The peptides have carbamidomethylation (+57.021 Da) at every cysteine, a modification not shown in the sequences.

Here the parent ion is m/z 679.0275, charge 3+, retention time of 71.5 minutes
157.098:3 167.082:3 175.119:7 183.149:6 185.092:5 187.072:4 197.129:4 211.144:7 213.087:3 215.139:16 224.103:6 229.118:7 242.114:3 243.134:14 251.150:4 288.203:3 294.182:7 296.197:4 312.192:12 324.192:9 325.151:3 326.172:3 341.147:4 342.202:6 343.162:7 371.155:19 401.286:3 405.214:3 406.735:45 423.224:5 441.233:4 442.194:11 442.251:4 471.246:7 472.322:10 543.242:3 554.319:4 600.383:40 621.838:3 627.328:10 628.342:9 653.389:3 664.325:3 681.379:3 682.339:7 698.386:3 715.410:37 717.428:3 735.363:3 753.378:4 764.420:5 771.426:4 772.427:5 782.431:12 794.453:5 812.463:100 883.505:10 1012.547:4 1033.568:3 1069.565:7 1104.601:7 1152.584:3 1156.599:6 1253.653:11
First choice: ELVEPLTPSGEAPN[+0.9840]QALLR
Assignment confidence: 0.95
Modifications: deamidation on N14
Molecular formula: C89H147N23O31
Bond coverage: 16 of 18
Protein match: Epidermal growth factor receptor (EGFR, P00533)
Position in protein: 687-705
Protein's organism: Homo sapiens
Precursor neutral mass: 2034.061 Da
What each peak is:
y1	175.119
y2	288.203
y3	401.286
y4	472.322
y5	600.383
y6	715.410
y7	812.463
y7 2+	406.735
y8	883.505
y8 2+	442.251
y9	1012.547
y10	1069.565
y11	1156.599
y12	1253.653
y12 2+	627.328
b2	243.134
b3	342.202
b4	471.246
b6	681.379
b7	782.431
b11	1152.584
y6-NH3	698.386
b3-H2O	324.192
b7-H2O	764.420
a2	215.139
a6	653.389
internal-PS-CO	157.098
internal-PS-H2O	167.082
internal-PL-CO	183.149
internal-PS	185.092
internal-GE	187.072
internal-PL	211.144
internal-PN[+0.9840]	213.087
internal-PSG-H2O	224.103
internal-VE	229.118
internal-PSG	242.114
internal-PLT-H2O	294.182
internal-PLT	312.192
internal-VEP	326.172
internal-PN[+0.9840]Q	341.147
internal-TPSG	343.162
internal-PSGE	371.155
internal-EPLT	441.233
internal-PSGEA	442.194

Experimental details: The analysed material came from Homo sapiens. Protein digestion was performed with trypsin. These are HCD spectra.